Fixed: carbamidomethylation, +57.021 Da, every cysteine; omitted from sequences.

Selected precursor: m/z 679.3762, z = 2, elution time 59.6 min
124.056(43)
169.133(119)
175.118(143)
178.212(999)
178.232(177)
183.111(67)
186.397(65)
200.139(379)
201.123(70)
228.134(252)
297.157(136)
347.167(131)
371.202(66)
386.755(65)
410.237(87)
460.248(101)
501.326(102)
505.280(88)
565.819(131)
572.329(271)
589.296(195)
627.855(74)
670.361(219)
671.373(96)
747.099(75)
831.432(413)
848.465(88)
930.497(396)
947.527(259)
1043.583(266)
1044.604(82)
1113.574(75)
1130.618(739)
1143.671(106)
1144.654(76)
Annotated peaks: {"y1": 175.12, "y3": 347.17, "y4": 460.25, "y5": 589.30, "y6": 831.43, "y7": 930.50, "y8": 1043.58, "y9": 1130.62, "y9²⁺": 565.82, "b2": 228.13, "y9-NH3": 1113.57, "b3-H2O": 297.16, "b4-H2O": 410.24, "a2": 200.14, "prec-H2O²⁺": 670.36, "internal-LS-H2O": 183.11, "internal-LS": 201.12}
Sequences that fit: {"NLSLVK[GG]ELGDR": "secure, 99%"}
Mods: a diglycine remnant of ubiquitin on K6; Molecular formula: C57H100N18O20; Share of listed intensity explained: 57%; Bonds covered: 8 of 10; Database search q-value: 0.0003; Protein: G-protein-signaling modulator 1 (GPSM1, Q86YR5); Observed mass: 1356.738 Da

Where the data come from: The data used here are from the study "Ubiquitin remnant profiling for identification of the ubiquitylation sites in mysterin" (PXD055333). The biological material was derived from Homo sapiens. Recorded for this sample: strain: HEK293T; material: cells; genotype: mysterin RING finger mutant (H4014N) overexpression; extract: K-ε-GG ubiquitin remnant peptide enrichment. The digestion used trypsin. These are HCD spectra acquired on Orbitrap Fusion Lumos.